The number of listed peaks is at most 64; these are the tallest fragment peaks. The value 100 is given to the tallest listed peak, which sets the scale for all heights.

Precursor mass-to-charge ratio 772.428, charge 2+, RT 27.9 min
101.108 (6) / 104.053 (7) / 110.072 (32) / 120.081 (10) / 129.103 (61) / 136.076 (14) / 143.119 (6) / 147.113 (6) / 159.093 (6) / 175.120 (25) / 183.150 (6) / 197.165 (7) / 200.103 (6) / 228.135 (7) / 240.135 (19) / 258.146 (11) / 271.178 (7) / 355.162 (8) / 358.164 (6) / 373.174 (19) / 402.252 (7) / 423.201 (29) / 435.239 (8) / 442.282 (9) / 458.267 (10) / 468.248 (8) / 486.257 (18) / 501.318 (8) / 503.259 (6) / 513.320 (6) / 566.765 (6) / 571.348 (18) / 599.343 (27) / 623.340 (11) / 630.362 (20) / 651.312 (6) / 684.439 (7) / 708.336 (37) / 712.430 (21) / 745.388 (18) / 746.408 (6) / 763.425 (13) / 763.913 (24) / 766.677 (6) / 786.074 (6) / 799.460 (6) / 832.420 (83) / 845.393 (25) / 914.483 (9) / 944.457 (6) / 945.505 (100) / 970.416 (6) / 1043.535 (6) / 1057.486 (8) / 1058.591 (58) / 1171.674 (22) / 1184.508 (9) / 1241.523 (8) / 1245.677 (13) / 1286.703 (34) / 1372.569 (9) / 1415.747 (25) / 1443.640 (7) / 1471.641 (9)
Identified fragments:
101.108	a1+
175.120	y1+
228.135	LN internal
240.135	b2-H2O+
258.146	b2+
355.162	b3-H2O+
358.164	EDL internal
373.174	b3+
402.252	y3+
468.248	b4-H2O+
486.257	b4+
501.318	y4+
571.348	a5+
599.343	b5+
630.362	y5+
712.430	b6+
745.388	y6+
763.425	precursor-H2O++
763.913	precursor-NH3++
799.460	b7+
832.420	y7+
914.483	b8+
945.505	y8+
1043.535	b9+
1058.591	y9+
1171.674	y10+
1286.703	y11+
1415.747	y12+
Shortlist:
- KEDLLLSDEVLNR (prob. 0.99)
Intensity explained: 60%
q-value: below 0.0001
Protein match: Transcription termination factor Rho (rho, Q72BR3)
Protein's organism: Nitratidesulfovibrio vulgaris

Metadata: Organisms in this study: Nitratidesulfovibrio vulgaris str. Hildenborough and Methanococcus maripaludis S2. The protein sample was treated with trypsin for digestion. Acquisition details: instrument Orbitrap Exploris 480, fragmentation HCD.